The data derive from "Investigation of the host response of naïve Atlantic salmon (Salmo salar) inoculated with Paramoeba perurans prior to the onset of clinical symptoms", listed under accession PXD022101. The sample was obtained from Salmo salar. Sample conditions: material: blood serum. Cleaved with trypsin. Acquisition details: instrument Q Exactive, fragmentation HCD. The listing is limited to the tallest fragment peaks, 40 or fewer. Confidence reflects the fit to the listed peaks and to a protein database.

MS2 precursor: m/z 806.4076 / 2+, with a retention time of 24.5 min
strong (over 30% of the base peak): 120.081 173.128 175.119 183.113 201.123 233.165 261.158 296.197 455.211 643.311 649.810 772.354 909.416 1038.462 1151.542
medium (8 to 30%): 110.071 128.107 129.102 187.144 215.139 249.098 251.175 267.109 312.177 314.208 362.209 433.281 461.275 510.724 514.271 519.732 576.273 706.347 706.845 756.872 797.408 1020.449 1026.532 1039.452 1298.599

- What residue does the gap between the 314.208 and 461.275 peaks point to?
  Spacing 147.067 -> phenylalanine (F), residue mass 147.068.

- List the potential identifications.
  #1 VTLFLEHEETTHR, confident, 99%

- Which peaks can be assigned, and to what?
  immonium H (110.071), immonium F (120.081), a_2 (173.128), y_1 (175.119), b_2-H2O (183.113), internal TL-CO (187.144), b_2 (201.123), internal TL (215.139), internal LF-CO (233.165), internal EH-H2O (249.098), internal LF (261.158), internal EH (267.109), b_3-H2O (296.197), y_2 (312.177), b_3 (314.208), internal TLF (362.209), a_4 (433.281), y_7++ (455.211), b_4 (461.275), y_8-H2O++ (510.724), y_4 (514.271), y_8++ (519.732), y_9++ (576.273), y_5 (643.311), y_10++ (649.810), y_11++ (706.347), y_11++ isotope (706.845), y_12++ (756.872), y_6 (772.354), parent-H2O++ (797.408), y_7 (909.416), y_8-H2O (1020.449), y_8 (1038.462), y_9 (1151.542), y_10 (1298.599)

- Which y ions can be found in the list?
  y1, y2, y4, y5, y6, y7, y8, y9, y10, y11 and y12.

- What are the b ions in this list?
  b2, b3 and b4.

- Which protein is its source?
  Complement C4 (LOC106573398, A0ABM3EVL7), residues 53 to 65.

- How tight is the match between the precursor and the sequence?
  From the calculated m/z, 806.4099, an error of -2.9 ppm follows.